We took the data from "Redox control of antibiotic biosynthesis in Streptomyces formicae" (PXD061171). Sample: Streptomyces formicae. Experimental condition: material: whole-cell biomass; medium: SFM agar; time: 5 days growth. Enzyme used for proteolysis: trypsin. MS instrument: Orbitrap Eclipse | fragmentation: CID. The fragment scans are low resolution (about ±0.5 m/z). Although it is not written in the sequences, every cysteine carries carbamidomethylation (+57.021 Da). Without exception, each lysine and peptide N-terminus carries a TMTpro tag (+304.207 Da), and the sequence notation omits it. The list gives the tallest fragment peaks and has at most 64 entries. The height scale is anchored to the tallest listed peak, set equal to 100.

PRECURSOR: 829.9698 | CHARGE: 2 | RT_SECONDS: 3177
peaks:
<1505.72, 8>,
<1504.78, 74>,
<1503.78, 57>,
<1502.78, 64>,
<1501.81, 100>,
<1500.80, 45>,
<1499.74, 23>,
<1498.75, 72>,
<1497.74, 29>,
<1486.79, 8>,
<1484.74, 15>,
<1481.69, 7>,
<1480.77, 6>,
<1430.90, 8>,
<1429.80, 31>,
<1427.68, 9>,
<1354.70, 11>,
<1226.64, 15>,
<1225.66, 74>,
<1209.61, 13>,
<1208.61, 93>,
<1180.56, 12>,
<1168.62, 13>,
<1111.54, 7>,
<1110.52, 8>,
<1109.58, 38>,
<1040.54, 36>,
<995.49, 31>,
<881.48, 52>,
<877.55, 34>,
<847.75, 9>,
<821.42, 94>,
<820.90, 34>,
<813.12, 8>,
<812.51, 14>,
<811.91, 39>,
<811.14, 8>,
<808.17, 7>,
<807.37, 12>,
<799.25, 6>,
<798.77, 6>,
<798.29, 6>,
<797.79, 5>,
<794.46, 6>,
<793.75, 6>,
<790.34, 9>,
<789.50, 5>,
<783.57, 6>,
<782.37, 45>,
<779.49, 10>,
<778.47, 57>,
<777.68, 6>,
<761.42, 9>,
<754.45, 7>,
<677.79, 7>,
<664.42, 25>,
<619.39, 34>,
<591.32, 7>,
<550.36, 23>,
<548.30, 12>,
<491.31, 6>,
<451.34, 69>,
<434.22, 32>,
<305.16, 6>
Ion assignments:
434.22 b1+
451.34 y1+
491.31 b2+
548.30 b3+
550.36 y2+
591.32 a4+
619.39 b4+
664.42 y3+
754.45 a5+
761.42 y4-NH3+
778.47 y4+
779.49 y4+ isotope
782.37 b5+
783.57 b5+ isotope
821.42 precursor-H2O++
877.55 y5+
881.48 b6+
995.49 b7+
1040.54 y6+
1109.58 b8+
1110.52 b8+ isotope
1168.62 y8+
1208.61 b9+
1209.61 b9+ isotope
1225.66 y9+
1226.64 y9+ isotope
Match: EGGAYVNNVK - 99%
Formula: C61[13C]14H121N15[15N]4O22 | Monoisotopic mass: 1657.9285 Da | Explained intensity: 52% | Bonds covered: 9 of 9 | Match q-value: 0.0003 | From protein: Tyrosine--tRNA ligase (tyrS, A0A291Q4S8) | Protein's organism: Streptomyces formicae | Stretches of unproven order: none